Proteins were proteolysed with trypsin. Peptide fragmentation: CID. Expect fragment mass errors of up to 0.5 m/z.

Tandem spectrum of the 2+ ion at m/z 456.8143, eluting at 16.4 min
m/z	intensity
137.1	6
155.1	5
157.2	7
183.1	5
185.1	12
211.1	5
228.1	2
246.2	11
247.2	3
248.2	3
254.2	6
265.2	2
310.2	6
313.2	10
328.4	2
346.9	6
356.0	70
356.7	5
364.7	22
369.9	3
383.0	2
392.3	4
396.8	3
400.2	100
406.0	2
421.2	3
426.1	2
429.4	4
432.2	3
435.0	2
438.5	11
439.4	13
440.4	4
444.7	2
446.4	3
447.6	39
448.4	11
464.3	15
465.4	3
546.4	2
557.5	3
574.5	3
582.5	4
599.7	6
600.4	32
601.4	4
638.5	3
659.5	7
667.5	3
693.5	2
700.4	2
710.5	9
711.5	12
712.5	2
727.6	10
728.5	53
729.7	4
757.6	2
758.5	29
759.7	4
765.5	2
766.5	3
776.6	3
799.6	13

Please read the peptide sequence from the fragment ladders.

The precursor, m/z 456.8143 with charge state 2+, has neutral mass 911.614 Da.

In the y series, reading runs from the C-terminus and begins at water plus a proton (19.018):
y ion 155.1: +136.1 = a gap, left open
y ion 254.2: +99.1 = V
y ion 464.3: +210.1 = a mass that would fit L/I + P
y ion 600.4: +136.1 = a gap, left open
y ion 728.5: +128.1 = K/Q
y ion 799.6: +71.1 = A
Subtract the last y ion from the whole peptide (MH+): 113.0 = L/I

b series, reading in from the N-terminus, initial value a proton (1.007):
b2 185.1: +184.1 = a mass that would fit A + L/I, or P + S
b3 313.2: +128.1 = K/Q
b ion 546.4: +233.2 = a gap, left open
b ion 659.5: +113.1 = L/I
b ion 758.5: +99.0 = V
From the final b ion to the full peptide (MH+, water subtracted): 136.1 = a gap, left open

Joining the ladders at b 546.4 and y 464.3: 97.1 = P

So far the sequence reads LA(K/Q){136.1}PLV{136.1}, with masses in place of the unread parts. L is written for L/I.

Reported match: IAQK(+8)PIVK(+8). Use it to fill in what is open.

K(+8) accounts for the 136.1 gap (calc. 136.109).
K(+8) accounts for the 136.1 gap (calc. 136.109).
Whole peptide: calculated 911.614 Da, measured 911.614.

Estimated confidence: very strong
Explained peaks: 155.1 (y1) | 254.2 (y2) | 464.3 (y4) | 600.4 (y5) | 728.5 (y6) | 364.7 (y6²⁺) | 799.6 (y7) | 400.2 (y7²⁺) | 185.1 (b2) | 313.2 (b3) | 546.4 (b5) | 659.5 (b6) | 758.5 (b7) | 137.1 (y1-H2O) | 710.5 (y6-H2O) | 711.5 (y6-NH3) | 432.2 (b4-NH3) | 157.2 (a2) | 447.6 (prec-H2O²⁺) | 465.4 (y4 M+1) | 601.4 (y5 M+1) | 712.5 (y6-NH3 M+1) | 729.7 (y6 M+1) | 759.7 (b7 M+1)